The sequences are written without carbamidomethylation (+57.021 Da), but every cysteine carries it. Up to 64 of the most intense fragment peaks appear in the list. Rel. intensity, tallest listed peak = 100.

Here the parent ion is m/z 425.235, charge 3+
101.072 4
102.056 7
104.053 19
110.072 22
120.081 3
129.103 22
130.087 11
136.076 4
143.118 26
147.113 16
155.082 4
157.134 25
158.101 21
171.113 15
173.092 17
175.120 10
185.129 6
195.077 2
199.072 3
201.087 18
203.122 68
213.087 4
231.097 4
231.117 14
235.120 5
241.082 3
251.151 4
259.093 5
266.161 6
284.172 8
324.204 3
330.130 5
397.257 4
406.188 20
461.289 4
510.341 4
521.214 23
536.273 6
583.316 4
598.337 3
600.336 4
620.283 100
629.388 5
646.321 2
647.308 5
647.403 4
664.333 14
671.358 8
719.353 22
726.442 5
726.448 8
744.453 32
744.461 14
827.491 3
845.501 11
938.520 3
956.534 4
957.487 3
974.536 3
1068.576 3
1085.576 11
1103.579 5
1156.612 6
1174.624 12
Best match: VAEETPHLIHK
Confidence in the match: 99%
Not ruled out: n/a
Modifications: none
Elemental formula: C57H92N16O17
Matched intensity: 33%
Bonds covered: 10 of 10
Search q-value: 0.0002
Organism: Enterobacter cloacae
Measured neutral mass: 1272.683 Da
Order not fixed by the main ion series: none
Assigned peaks: {"Imm-E": 102.06, "Imm-H": 110.07, "y1-H2O": 129.10, "y1-NH3": 130.09, "a2": 143.12, "y1": 147.11, "b2": 171.11, "y2-H2O": 266.16, "y2": 284.17, "y5++": 324.20, "AEE internal": 330.13, "y3": 397.26, "PHLI internal": 461.29, "y4": 510.34, "y5": 647.40, "y6": 744.45, "y7-H2O": 827.49, "y7": 845.50, "y8-H2O": 956.53, "y8": 974.54, "y9-H2O": 1085.58, "y9": 1103.58, "y10-H2O": 1156.61, "y10": 1174.62}

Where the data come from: Taxon: Enterobacter cloacae. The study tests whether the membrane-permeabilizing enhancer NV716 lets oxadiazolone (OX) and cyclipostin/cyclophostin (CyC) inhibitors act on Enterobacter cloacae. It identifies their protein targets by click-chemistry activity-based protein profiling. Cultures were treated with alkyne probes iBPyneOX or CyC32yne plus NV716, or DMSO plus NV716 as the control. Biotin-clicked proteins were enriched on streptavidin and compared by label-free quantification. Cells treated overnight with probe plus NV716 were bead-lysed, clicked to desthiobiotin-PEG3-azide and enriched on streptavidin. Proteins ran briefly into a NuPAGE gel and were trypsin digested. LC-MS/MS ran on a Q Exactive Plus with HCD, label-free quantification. Experimental condition: strain: ATCC 23355; material: cell lysate; extract: streptavidin enrichment of click-labelled proteins. Digest: trypsin. MS used: Q Exactive Plus. Peaks come from MaxQuant's processed lists, in which most multiply charged fragments are given as 1+.